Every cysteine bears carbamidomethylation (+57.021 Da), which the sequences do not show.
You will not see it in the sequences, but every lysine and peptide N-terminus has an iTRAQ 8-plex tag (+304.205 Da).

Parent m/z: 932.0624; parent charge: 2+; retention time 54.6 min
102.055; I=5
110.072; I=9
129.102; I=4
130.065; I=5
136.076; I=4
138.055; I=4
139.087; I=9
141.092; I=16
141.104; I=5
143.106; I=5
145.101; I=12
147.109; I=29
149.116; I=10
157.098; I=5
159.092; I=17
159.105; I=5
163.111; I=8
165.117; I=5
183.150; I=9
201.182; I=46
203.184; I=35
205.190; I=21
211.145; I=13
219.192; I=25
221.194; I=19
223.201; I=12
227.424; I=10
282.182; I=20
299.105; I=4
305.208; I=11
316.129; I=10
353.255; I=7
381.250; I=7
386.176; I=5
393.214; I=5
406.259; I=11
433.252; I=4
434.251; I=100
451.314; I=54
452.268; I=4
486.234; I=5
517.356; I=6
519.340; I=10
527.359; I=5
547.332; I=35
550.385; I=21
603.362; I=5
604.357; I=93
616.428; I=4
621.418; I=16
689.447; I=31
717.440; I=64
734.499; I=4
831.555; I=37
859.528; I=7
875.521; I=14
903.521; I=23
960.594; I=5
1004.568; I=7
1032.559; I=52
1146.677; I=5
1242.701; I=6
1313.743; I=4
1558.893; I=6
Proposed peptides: {"ELGIWEPLAVK": "confident, 99%"}
PTMs: only the fixed ones | Formula: C74[13C]14H143N19[15N]2O22 | Monoisotopic mass: 1862.1127 Da | Mass error: -1.3 ppm | Matched intensity: 64% | Bonds covered: 10 of 10 | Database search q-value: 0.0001 | Measured neutral mass: 1862.110 Da
Explained peaks:
* 451.314 = y_1
* 550.385 = y_2
* 621.418 = y_3
* 734.499 = y_4
* 831.555 = y_5
* 960.594 = y_6
* 1146.677 = y_7
* 434.251 = b_1
* 547.332 = b_2
* 604.357 = b_3
* 717.440 = b_4
* 903.521 = b_5
* 1032.559 = b_6
* 1242.701 = b_8
* 1313.743 = b_9
* 406.259 = a_1
* 519.340 = a_2
* 689.447 = a_4
* 875.521 = a_5
* 1004.568 = a_6
* 183.150 = internal-PL-CO
* 211.145 = internal-PL
* 282.182 = internal-PLA
* 316.129 = internal-WE
* 381.250 = internal-PLAV
* 486.234 = internal-GIWE
* 102.055 = immonium E
* 159.092 = immonium W

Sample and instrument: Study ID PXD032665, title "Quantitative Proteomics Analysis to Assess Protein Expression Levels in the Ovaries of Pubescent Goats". Source species: Capra hircus. Ovarian proteins extracted, trypsin digested, iTRAQ labelled and pooled; Easy-nLC 1200 C18 nano-LC (60 min gradient) coupled to Orbitrap Exploris 480, nano-ESI positive, data-dependent acquisition with HCD. Sample details: strain: Anhui white goat; material: ovary; itraq mix: prepubertal and pubertal ovaries. Protease: trypsin.